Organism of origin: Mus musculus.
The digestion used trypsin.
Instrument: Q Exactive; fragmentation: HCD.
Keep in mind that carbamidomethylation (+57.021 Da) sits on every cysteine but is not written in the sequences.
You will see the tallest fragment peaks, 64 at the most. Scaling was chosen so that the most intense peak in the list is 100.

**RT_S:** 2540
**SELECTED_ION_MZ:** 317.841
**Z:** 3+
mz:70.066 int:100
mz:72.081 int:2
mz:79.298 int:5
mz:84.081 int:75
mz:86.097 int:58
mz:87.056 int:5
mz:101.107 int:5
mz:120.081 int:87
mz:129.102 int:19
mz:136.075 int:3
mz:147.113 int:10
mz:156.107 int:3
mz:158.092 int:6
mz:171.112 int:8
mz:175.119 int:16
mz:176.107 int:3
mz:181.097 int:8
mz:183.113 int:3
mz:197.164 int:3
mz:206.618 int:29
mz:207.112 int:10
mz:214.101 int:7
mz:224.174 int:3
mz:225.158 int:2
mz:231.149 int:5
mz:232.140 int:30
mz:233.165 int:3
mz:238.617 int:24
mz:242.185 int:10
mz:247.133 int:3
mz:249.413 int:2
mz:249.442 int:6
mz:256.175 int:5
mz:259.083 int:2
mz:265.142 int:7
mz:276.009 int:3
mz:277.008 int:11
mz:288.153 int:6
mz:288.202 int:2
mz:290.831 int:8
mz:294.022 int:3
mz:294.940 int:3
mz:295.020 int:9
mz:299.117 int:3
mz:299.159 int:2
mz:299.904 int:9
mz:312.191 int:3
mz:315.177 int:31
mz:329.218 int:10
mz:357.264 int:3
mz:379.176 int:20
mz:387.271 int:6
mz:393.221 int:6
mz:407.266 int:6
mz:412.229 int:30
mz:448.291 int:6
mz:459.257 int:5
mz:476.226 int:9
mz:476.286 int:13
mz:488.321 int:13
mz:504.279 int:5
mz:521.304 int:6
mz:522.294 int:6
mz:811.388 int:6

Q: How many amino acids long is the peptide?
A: Residues: 8.

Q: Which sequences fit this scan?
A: KLSFPM[Oxidation]GR, very high, 99%

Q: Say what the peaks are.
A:
m/z 70.066: imm P
m/z 84.081: imm K-NH3
m/z 86.097: imm L/I
m/z 101.107: a1
m/z 120.081: imm F
m/z 156.107: b3-H2O 2+
m/z 158.092: y1-NH3
m/z 175.119: y1
m/z 206.618: y4-CH4SO 2+
m/z 224.174: b2-H2O
m/z 225.158: b2-NH3
m/z 232.140: y2
m/z 238.617: y4 2+
m/z 242.185: b2
m/z 312.191: b3-NH3
m/z 315.177: y3-CH4SO
m/z 329.218: b3
m/z 379.176: y3
m/z 412.229: y4-CH4SO
m/z 448.291: a4
m/z 459.257: b4-NH3
m/z 476.226: y4
m/z 476.286: b4

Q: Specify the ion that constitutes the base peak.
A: Identity of m/z 70.066: imm P - the immonium ion of proline.